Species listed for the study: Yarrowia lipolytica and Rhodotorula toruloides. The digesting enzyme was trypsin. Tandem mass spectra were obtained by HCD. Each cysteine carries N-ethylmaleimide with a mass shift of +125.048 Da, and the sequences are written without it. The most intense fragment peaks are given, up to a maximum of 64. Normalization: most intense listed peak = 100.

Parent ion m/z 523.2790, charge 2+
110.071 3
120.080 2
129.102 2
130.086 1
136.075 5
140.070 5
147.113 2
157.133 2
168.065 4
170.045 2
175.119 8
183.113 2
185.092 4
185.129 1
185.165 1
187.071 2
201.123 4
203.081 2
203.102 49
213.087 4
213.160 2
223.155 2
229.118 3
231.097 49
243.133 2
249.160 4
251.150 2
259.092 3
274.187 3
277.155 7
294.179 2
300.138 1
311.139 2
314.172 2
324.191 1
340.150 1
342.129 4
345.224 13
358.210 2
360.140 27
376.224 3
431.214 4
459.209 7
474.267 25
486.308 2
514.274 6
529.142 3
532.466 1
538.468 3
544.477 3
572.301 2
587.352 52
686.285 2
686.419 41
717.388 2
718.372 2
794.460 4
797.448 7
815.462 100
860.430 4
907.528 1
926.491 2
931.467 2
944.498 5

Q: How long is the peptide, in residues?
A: Residues: 9.

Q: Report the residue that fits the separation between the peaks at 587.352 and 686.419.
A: The gap equals 99.067 and corresponds to valine (V), which has a residue mass of 99.068.

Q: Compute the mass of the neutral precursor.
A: That works out to 1044.543 Da: (m/z − 1.00728) × 2.

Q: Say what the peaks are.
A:
  175.119 y1
  185.165 VL-CO internal
  201.123 EV-CO internal
  203.102 a2
  213.087 b2-H2O
  213.160 VL internal
  229.118 EV internal
  231.097 b2
  243.133 LE internal
  259.092 EE internal
  274.187 y2
  294.179 y5^2
  314.172 LEA internal
  342.129 b3-H2O
  345.224 y3
  360.140 b3
  431.214 a4
  459.209 b4
  474.267 y4
  514.274 parent-H2O^2
  587.352 y5
  686.419 y6
  797.448 y7-H2O
  815.462 y7
  926.491 y8-H2O
  944.498 y8

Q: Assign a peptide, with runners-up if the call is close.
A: TEEVLEAVR [0.99]